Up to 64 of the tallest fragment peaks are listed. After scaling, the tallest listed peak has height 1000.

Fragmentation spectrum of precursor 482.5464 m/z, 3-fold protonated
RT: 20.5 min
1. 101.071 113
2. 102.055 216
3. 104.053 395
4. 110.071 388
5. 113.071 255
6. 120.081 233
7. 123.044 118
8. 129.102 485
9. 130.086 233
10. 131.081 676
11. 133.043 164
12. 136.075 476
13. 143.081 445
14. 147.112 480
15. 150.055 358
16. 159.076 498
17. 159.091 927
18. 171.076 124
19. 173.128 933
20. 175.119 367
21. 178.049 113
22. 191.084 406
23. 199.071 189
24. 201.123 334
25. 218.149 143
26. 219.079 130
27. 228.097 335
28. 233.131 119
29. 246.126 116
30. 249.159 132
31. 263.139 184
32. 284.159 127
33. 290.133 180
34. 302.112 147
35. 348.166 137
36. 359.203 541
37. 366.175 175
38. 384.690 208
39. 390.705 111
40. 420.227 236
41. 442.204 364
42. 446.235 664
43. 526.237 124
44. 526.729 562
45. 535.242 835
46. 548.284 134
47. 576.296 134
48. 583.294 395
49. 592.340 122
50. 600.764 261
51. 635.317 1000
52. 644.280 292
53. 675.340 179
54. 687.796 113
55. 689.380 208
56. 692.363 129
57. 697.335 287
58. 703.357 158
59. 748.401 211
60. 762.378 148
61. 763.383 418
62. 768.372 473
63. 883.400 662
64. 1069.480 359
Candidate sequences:
#1 ASSMWDANHSPSR 99%
Mods: none; Explained intensity: 52%; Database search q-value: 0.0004; Source protein: Uncharacterized protein LOC116303695 (LOC116303695, A0A6P8IRZ1); Location: 222-234; Neutral mass: 1444.617 Da; Residues whose order the peaks leave open: P11-S12
Annotation: 104.053 (immonium M), 110.071 (immonium H), 131.081 (a(2)), 159.076 (b(2)), 159.091 (immonium W), 175.119 (y(1)), 191.084 (SM-CO internal), 219.079 (SM internal), 228.097 (b(3)-H2O), 302.112 (WD internal), 359.203 (y(3)), 384.690 (y(7)^2), 442.204 (y(8)^2), 446.235 (y(4)), 526.237 (y(9)-H2O^2), 526.729 (y(9)-NH3^2), 535.242 (y(9)^2), 583.294 (y(5)), 600.764 (y(10)^2), 644.280 (y(11)^2), 687.796 (y(12)^2), 697.335 (y(6)), 768.372 (y(7)), 883.400 (y(8)), 1069.480 (y(9))

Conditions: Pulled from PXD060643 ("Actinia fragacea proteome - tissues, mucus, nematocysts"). The sample was obtained from Actinia fragacea. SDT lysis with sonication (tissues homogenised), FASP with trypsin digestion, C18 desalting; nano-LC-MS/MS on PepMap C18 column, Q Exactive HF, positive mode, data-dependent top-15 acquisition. Peptides were generated by digestion with trypsin. Measurements were performed with Q Exactive HF as the instrument.